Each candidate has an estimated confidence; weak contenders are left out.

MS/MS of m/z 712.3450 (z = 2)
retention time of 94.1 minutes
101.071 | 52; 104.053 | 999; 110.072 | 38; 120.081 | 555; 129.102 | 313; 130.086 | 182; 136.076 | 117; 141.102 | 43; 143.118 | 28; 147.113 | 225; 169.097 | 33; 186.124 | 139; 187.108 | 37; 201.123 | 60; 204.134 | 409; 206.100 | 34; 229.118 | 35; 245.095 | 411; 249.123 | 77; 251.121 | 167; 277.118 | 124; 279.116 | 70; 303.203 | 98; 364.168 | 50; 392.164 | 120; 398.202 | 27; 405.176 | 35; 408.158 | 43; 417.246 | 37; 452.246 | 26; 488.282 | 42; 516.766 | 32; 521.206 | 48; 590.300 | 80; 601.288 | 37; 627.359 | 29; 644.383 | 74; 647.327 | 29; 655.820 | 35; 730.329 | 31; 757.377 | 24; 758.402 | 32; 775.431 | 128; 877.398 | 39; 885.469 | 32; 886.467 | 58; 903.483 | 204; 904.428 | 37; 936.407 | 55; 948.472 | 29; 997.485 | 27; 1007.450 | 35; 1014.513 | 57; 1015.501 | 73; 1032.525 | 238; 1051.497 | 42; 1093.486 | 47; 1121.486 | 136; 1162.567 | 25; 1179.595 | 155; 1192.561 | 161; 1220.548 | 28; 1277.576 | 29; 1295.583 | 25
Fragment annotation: y1 +K 147.113 | y2 +G 204.134 | y3 +V 303.203 | y4 +N 417.246 | y5 +A 488.282 | y6 +R 644.383 | y7 +M 775.431 | y8 +Q 903.483 | y8²⁺ 452.246 | y9 +E 1032.525 | y9²⁺ 516.766 | y10 +F 1179.595 | y10²⁺ 590.300 | y11²⁺ +M 655.820 | b2 +[Acetyl]-AM 245.095 | b3 +F 392.164 | b4 +E 521.206 | b7 +QMR 936.407 | b8 +A 1007.450 | b9 +N 1121.486 | b10 +V 1220.548 | b11 +G 1277.576 | y1-H2O 129.102 | y1-NH3 130.086 | y2-H2O 186.124 | y2-NH3 187.108 | y6-NH3 627.359 | y7-NH3 758.402 | y9-H2O 1014.513 | y9-NH3 1015.501 | y10-NH3 1162.567 | a3 364.168 | a9 1093.486 | a10 1192.561 | internal-FE-CO 249.123 | internal-MF-CO 251.121 | internal-FE 277.118 | internal-MF 279.116 | internal-FEQ 405.176 | internal-MFE 408.158 | imm(Q) 101.071 | imm(M) 104.053 | imm(F) 120.081
Possible identities:
  [Acetyl]-AMFEQMRANVGK | firm
Mods: acetylation on the N-terminus
Elemental formula: C60H98N18O18S2
Theoretical neutral mass: 1422.6748 Da
Mass error: +0.5 ppm
Intensity explained: 88%
Bonds covered: 11 of 11
Source protein: Eukaryotic translation initiation factor 3 subunit K (Eif3k, Q9DBZ5)
Protein positions: 2-13
Taxon: Mus musculus

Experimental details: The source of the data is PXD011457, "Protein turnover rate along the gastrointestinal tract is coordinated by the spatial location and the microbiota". The material is from Mus musculus. The sample: fraction: SAX fraction pH 11. The proteins were cleaved with trypsin. The data were collected using HCD fragmentation.